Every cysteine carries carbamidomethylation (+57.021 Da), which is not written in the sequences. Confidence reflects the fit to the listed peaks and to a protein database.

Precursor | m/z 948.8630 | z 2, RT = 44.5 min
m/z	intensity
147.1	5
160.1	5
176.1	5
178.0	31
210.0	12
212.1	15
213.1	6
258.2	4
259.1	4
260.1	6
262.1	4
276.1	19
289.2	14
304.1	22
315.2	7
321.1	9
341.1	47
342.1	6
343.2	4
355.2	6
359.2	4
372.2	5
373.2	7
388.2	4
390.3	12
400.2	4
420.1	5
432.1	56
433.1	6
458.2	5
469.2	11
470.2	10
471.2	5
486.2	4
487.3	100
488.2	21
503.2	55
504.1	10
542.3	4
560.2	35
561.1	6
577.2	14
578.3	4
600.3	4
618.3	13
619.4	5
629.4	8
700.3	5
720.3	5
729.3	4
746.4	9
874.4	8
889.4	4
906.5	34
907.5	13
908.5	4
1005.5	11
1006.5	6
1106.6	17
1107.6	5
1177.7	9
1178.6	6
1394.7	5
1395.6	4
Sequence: CCQ[-17.0265]AGCATVCQMPNEK (confidence 0.75)
Neutral mass: 1895.711 Da
Assignments:
147.1,y1
276.1,y2
390.3,y3
487.3,y4
618.3,y5
746.4,y6
906.5,y7
1005.5,y8
1106.6,y9
1177.7,y10
1394.7,y12
321.1,b2
432.1,b3
503.2,b4
560.2,b5
720.3,b6
258.2,y2-H2O
372.2,y3-H2O
373.2,y3-NH3
600.3,y5-H2O
729.3,y6-NH3
889.4,y7-NH3
304.1,b2-NH3
486.2,b4-NH3
542.3,b5-H2O
874.4,b8-H2O
433.1,b3 M+1
488.2,y4 M+1
504.1,b4 M+1
561.1,b5 M+1
619.4,y5 M+1
907.5,y7 M+1
1006.5,y8 M+1
1107.6,y9 M+1
1178.6,y10 M+1
1395.6,y12 M+1

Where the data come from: Peptides were produced with trypsin as the protease. Fragmentation: HCD. Expect fragment mass errors of up to 0.5 m/z.